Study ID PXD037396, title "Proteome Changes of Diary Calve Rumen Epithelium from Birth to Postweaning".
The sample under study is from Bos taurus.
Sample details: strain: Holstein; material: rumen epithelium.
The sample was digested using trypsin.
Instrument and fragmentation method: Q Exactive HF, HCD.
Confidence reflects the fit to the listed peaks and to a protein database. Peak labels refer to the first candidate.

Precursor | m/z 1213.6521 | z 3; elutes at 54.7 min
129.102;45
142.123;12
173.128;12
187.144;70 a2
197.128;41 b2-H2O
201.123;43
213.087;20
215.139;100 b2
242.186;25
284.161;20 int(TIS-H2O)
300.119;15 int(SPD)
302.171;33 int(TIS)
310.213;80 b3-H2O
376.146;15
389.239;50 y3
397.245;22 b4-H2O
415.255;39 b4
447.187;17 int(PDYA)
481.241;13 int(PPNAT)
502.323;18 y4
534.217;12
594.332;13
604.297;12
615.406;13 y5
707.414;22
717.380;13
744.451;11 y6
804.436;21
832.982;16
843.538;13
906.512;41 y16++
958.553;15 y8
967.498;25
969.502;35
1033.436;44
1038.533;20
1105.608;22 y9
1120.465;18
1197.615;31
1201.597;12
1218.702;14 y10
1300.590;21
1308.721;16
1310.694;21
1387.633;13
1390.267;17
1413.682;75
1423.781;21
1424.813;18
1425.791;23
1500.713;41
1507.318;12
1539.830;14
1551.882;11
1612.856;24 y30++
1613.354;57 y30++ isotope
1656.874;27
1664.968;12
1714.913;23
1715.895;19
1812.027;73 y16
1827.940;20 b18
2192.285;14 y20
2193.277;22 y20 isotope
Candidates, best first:
1) LTISPDYAYGATGHPGIIPPNATLIFDVELLKLE 0.90
PTMs: none | Theoretical neutral mass: 3637.9284 Da | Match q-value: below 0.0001 | Neutral mass: 3637.934 Da